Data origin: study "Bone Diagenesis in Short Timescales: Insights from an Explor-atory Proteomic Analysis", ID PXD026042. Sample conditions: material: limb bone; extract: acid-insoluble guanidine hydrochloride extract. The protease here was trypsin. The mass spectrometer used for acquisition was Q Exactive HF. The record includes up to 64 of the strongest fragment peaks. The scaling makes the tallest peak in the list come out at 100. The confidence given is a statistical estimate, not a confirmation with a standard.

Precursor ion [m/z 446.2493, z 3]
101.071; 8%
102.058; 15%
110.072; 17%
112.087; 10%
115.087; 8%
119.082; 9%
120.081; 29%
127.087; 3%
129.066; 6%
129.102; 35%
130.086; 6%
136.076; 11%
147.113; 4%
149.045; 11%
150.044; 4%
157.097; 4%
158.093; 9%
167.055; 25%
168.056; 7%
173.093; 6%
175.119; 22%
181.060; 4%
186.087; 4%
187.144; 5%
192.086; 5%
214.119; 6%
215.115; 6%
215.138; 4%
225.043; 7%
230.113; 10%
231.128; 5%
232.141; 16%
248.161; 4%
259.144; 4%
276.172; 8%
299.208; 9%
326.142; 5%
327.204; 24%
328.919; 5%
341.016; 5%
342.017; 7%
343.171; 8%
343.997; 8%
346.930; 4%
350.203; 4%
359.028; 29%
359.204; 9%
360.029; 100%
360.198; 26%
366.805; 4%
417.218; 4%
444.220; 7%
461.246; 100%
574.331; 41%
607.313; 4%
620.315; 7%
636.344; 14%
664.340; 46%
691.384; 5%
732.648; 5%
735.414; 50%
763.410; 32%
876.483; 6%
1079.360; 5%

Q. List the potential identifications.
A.
1) TTRFTGVITQGR: very strong

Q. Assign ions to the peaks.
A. {"y4": 461.246, "a7": 735.414, "b6": 664.340, "y5": 574.331, "GV-CO internal": 129.102, "b7": 763.410, "Imm-F": 120.081, "y3": 360.198, "y1": 175.119, "y2": 232.141, "a6": 636.344, "Imm-R-NH3": 112.087, "TQ internal": 230.113, "b3": 359.204, "y1-NH3": 158.093, "Imm-Q": 101.071, "y3-NH3": 343.171, "y4-NH3": 444.220, "y2-NH3": 215.115, "b8": 876.483, "IT-CO internal": 187.144, "y4(2+)": 231.128, "b5": 607.313, "GV internal": 157.097, "QG internal": 186.087, "IT internal": 215.138}

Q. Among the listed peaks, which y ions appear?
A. y1, y2, y3, y4 and y5.